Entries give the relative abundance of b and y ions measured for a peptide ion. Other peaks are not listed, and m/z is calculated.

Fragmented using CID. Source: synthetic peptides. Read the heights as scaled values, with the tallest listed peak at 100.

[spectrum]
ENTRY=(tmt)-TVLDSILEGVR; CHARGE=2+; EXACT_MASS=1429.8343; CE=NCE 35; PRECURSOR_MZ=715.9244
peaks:
1) 287.171:4.00 = y5++
2) 331.209:37.01 = y3
3) 343.713:1.00 = y6++
4) 430.286:15.00 = b2
5) 444.743:1.00 = y8++
6) 460.251:2.00 = y4
7) 543.370:14.00 = b3
8) 573.336:5.00 = y5
9) 658.397:85.99 = b4
10) 686.420:8.00 = y6
11) 745.429:13.00 = b5
12) 773.452:100.00 = y7
13) 858.513:23.00 = b6
14) 888.479:20.00 = y8
15) 971.597:18.99 = b7
16) 1001.563:21.00 = y9
17) 1100.631:48.00 = y10
18) 1157.661:10.00 = b9
19) 1256.730:13.00 = b10

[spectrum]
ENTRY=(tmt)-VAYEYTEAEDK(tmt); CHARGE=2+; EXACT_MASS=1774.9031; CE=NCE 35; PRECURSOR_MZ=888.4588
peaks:
1) 329.239:27.00 = b1
2) 376.276:100.00 = y1
3) 400.276:45.00 = b2
4) 491.303:34.01 = y2
5) 542.772:9.00 = y7++
6) 563.339:45.00 = b3
7) 607.293:1.00 = y8++
8) 620.345:20.00 = y3
9) 691.382:64.99 = y4
10) 692.382:93.99 = b4
11) 820.425:21.00 = y5
12) 855.445:49.00 = b5
13) 921.473:41.99 = y6
14) 956.493:23.00 = b6
15) 1084.536:62.01 = y7
16) 1085.535:79.98 = b7
17) 1156.572:22.00 = b8
18) 1213.579:37.01 = y8
19) 1285.615:37.99 = b9
20) 1376.642:38.99 = y9
21) 1400.642:91.02 = b10
22) 1447.679:54.98 = y10

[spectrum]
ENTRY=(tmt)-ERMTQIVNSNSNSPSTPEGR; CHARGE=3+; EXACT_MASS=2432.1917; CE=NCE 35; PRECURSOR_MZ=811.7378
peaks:
1) 229.622:2.50 = y4++
2) 232.140:6.25 = y2
3) 258.161:1.25 = b2++
4) 323.661:1.25 = y6++
5) 359.213:5.00 = b1
6) 361.183:2.50 = y3
7) 372.188:2.50 = y7++
8) 374.205:6.25 = b4++
9) 415.704:8.75 = y8++
10) 438.234:12.50 = b5++
11) 458.236:37.50 = y4
12) 494.776:43.75 = b6++
13) 515.314:6.25 = b2
14) 516.241:2.50 = y10++
15) 544.310:46.24 = b7++
16) 559.283:8.75 = y5
17) 601.332:46.24 = b8++
18) 616.779:2.50 = y12++
19) 644.848:17.50 = b9++
20) 646.315:8.75 = y6
21) 673.800:5.00 = y13++
22) 701.869:50.00 = b10++
23) 723.334:16.25 = y14++
24) 743.368:100.00 = y7
25) 745.385:33.74 = b11++
26) 747.402:17.50 = b4
27) 779.876:79.98 = y15++
28) 830.400:28.76 = y8
29) 845.923:54.98 = b13++
30) 875.461:13.75 = b5
31) 894.430:5.00 = y17++
32) 937.965:16.25 = b15++
33) 944.443:22.50 = y9
34) 988.545:45.00 = b6
35) 1031.475:30.00 = y10
36) 1037.015:3.75 = b17++
37) 1038.000:12.50 = y19++
38) 1087.613:20.00 = b7
39) 1101.536:50.00 = b18++
40) 1130.047:27.49 = b19++
41) 1145.518:11.25 = y11
42) 1201.656:15.00 = b8
43) 1232.550:8.75 = y12
44) 1346.593:15.00 = y13
45) 1402.731:5.00 = b10
46) 1445.661:2.50 = y14
47) 1558.746:2.50 = y15
48) 1690.838:2.50 = b13

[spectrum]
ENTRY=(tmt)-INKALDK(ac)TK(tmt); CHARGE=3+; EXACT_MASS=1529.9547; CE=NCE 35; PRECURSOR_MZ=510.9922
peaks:
1) 188.642:2.00 = y1++
2) 293.200:21.00 = b3++
3) 324.218:20.00 = y3++
4) 328.718:22.00 = b4++
5) 343.254:2.00 = b1
6) 376.276:93.99 = y1
7) 381.732:28.00 = y4++
8) 385.260:39.99 = b5++
9) 438.274:14.00 = y5++
10) 442.774:30.00 = b6++
11) 457.297:9.00 = b2
12) 473.792:13.00 = y6++
13) 477.323:100.00 = y2
14) 527.827:35.01 = b7++
15) 537.840:1.00 = y7++
16) 578.350:21.00 = b8++
17) 585.392:14.00 = b3
18) 594.861:2.00 = y8++
19) 647.429:38.99 = y3
20) 656.429:29.00 = b4
21) 762.456:72.02 = y4
22) 769.513:23.00 = b5
23) 875.540:7.00 = y5
24) 884.540:10.00 = b6

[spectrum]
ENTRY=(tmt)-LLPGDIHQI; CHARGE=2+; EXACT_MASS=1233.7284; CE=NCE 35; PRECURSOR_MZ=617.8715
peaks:
1) 260.160:4.00 = y2
2) 343.254:4.00 = b1
3) 397.219:7.00 = y3
4) 456.338:11.00 = b2
5) 488.295:34.01 = b7++
6) 510.303:29.00 = y4
7) 552.324:100.00 = b8++
8) 610.413:6.00 = b4
9) 725.440:68.99 = b5
10) 779.405:6.00 = y7
11) 838.524:30.00 = b6
12) 892.489:2.00 = y8
13) 975.582:15.00 = b7

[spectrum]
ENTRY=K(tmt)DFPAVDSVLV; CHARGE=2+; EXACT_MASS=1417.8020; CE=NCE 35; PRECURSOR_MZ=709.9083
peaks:
1) 231.170:2.00 = y2
2) 444.263:4.00 = b6++
3) 473.292:2.00 = b2
4) 501.777:2.00 = b7++
5) 532.298:2.00 = y5
6) 545.293:7.00 = b8++
7) 594.827:47.00 = b9++
8) 620.361:5.00 = b3
9) 631.366:4.00 = y6
10) 651.369:100.00 = b10++
11) 788.450:10.00 = b5
12) 799.456:3.00 = y8
13) 887.519:6.00 = b6
14) 946.524:1.00 = y9
15) 1002.546:2.00 = b7
16) 1089.578:1.00 = b8
17) 1188.646:7.00 = b9

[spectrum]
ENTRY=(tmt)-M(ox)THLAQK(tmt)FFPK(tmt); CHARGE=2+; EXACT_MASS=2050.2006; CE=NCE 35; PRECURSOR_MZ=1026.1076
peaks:
1) 376.276:13.00 = y1
2) 377.206:4.00 = b1
3) 473.328:100.00 = y2
4) 478.253:2.00 = b2
5) 615.312:10.00 = b3
6) 620.397:26.00 = y3
7) 662.413:3.00 = y7++
8) 716.413:4.00 = b8++
9) 718.955:5.00 = y8++
10) 728.396:12.00 = b4
11) 767.465:24.00 = y4
12) 787.485:14.00 = y9++
13) 789.947:18.01 = b9++
14) 799.433:8.00 = b5
15) 838.008:26.00 = y10++
16) 927.492:10.00 = b6
17) 1124.723:18.01 = y5
18) 1252.782:15.00 = y6
19) 1284.750:13.00 = b7
20) 1323.819:36.01 = y7
21) 1431.818:23.00 = b8
22) 1436.903:16.00 = y8
23) 1573.962:8.00 = y9
24) 1578.887:72.02 = b9
25) 1675.010:9.00 = y10
26) 1675.939:6.00 = b10

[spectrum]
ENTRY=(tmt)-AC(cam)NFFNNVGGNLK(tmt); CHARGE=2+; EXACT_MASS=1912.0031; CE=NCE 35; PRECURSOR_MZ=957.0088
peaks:
1) 301.207:6.00 = b1
2) 376.276:33.01 = y1
3) 461.238:12.00 = b2
4) 489.360:15.00 = y2
5) 575.281:26.00 = b3
6) 603.403:10.00 = y3
7) 660.424:23.00 = y4
8) 717.446:100.00 = y5
9) 722.349:37.01 = b4
10) 816.514:30.00 = y6
11) 869.418:33.01 = b5
12) 930.557:30.00 = y7
13) 983.461:30.00 = b6
14) 1044.600:37.01 = y8
15) 1097.504:47.00 = b7
16) 1191.668:37.01 = y9
17) 1196.572:56.01 = b8
18) 1253.594:17.00 = b9
19) 1310.615:9.00 = b10
20) 1338.737:16.00 = y10
21) 1424.658:20.00 = b11
22) 1452.780:13.00 = y11
23) 1537.742:27.00 = b12
24) 1612.810:16.00 = y12

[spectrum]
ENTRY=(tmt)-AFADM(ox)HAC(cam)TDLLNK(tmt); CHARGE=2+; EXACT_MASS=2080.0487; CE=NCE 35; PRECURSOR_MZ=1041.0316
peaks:
1) 301.207:3.00 = b1
2) 376.276:13.00 = y1
3) 448.276:12.00 = b2
4) 490.319:20.00 = y2
5) 519.313:9.00 = b3
6) 603.403:10.00 = y3
7) 634.340:100.00 = b4
8) 650.848:4.00 = y9++
9) 683.292:2.00 = b10++
10) 716.487:83.01 = y4
11) 724.365:4.00 = y10++
12) 739.834:2.00 = b11++
13) 781.375:11.00 = b5
14) 796.376:1.00 = b12++
15) 817.397:3.00 = y12++
16) 831.514:11.00 = y5
17) 853.397:3.00 = b13++
18) 890.932:12.00 = y13++
19) 918.434:16.00 = b6
20) 932.561:15.00 = y6
21) 989.471:14.00 = b7
22) 1092.592:29.00 = y7
23) 1149.502:4.00 = b8
24) 1163.629:27.00 = y8
25) 1300.688:23.00 = y9
26) 1365.577:36.01 = b10
27) 1447.724:37.01 = y10
28) 1478.661:6.00 = b11
29) 1562.750:5.00 = y11
30) 1591.745:10.00 = b12
31) 1633.788:3.00 = y12
32) 1705.788:6.00 = b13
33) 1780.856:2.00 = y13

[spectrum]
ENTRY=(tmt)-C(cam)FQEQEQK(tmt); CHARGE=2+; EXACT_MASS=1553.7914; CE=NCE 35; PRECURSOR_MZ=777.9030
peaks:
1) 376.276:45.65 = y1
2) 390.201:26.10 = b1
3) 504.334:59.77 = y2
4) 537.269:20.65 = b2
5) 633.377:19.57 = y3
6) 665.328:46.73 = b3
7) 761.435:100.00 = y4
8) 794.370:50.00 = b4
9) 890.478:32.62 = y5
10) 922.429:28.27 = b5
11) 1018.537:42.38 = y6
12) 1051.472:71.73 = b6
13) 1165.605:40.21 = y7
14) 1179.530:39.14 = b7

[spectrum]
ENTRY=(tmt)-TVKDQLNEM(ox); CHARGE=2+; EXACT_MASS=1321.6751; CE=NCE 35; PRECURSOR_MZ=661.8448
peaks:
1) 295.096:11.77 = y2
2) 409.139:23.54 = y3
3) 430.286:5.88 = b2
4) 457.779:11.77 = b6++
5) 496.740:58.84 = y8++
6) 514.801:17.65 = b7++
7) 522.223:23.54 = y4
8) 558.381:35.30 = b3
9) 579.322:100.00 = b8++
10) 650.281:11.77 = y5
11) 673.408:17.65 = b4
12) 765.308:17.65 = y6
13) 801.467:23.54 = b5
14) 914.551:64.70 = b6
15) 1028.594:41.19 = b7
16) 1157.636:23.54 = b8

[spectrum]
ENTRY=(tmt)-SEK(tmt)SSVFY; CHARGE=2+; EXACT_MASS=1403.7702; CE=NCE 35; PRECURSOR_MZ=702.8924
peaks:
1) 317.202:3.00 = b1
2) 329.150:4.00 = y2
3) 446.245:24.00 = b2
4) 480.274:11.00 = y6++
5) 489.287:79.98 = b5++
6) 538.821:100.00 = b6++
7) 612.355:96.00 = b7++
8) 803.503:2.00 = b3
9) 890.535:2.00 = b4
10) 959.540:13.00 = y6
11) 977.567:4.00 = b5
12) 1076.635:8.00 = b6
13) 1088.583:5.00 = y7
14) 1223.704:1.00 = b7

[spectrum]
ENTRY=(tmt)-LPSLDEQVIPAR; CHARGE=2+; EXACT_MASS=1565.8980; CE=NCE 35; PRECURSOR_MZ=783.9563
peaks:
1) 342.214:1.00 = y6++
2) 343.254:32.01 = b1
3) 456.293:3.00 = y4
4) 527.339:2.00 = b3
5) 555.361:2.00 = y5
6) 612.833:3.00 = y11++
7) 640.423:3.00 = b4
8) 683.420:10.00 = y6
9) 755.450:31.01 = b5
10) 812.462:37.01 = y7
11) 884.493:5.00 = b6
12) 927.489:5.00 = y8
13) 1012.551:5.00 = b7
14) 1040.573:2.00 = y9
15) 1111.620:8.00 = b8
16) 1127.605:3.00 = y10
17) 1224.704:100.00 = b9
18) 1392.794:2.00 = b11

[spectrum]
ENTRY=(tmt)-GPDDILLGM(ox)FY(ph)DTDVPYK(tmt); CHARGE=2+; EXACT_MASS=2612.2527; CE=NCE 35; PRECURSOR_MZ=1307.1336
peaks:
1) 376.276:13.00 = y1
2) 499.271:27.00 = b3
3) 539.339:7.00 = y2
4) 614.298:45.00 = b4
5) 636.392:100.00 = y3
6) 727.382:17.00 = b5
7) 728.834:8.00 = y9++
8) 735.460:62.01 = y4
9) 802.351:3.00 = y10++
10) 830.862:3.00 = y11++
11) 840.466:37.99 = b6
12) 850.487:8.00 = y5
13) 887.404:5.00 = y12++
14) 943.946:8.00 = y13++
15) 951.535:50.98 = y6
16) 953.551:56.01 = b7
17) 1000.488:3.00 = y14++
18) 1010.572:10.00 = b8
19) 1058.002:9.00 = y15++
20) 1066.562:8.00 = y7
21) 1115.515:8.00 = y16++
22) 1157.607:21.00 = b9
23) 1164.041:10.00 = y17++
24) 1456.660:7.00 = y9
25) 1547.705:11.00 = b11
26) 1603.695:7.00 = y10
27) 1660.717:28.00 = y11
28) 1662.732:29.00 = b12
29) 1763.780:3.00 = b13
30) 1773.801:12.00 = y12
31) 1878.807:28.00 = b14
32) 1886.885:12.00 = y13
33) 1977.875:42.99 = b15
34) 1999.969:12.00 = y14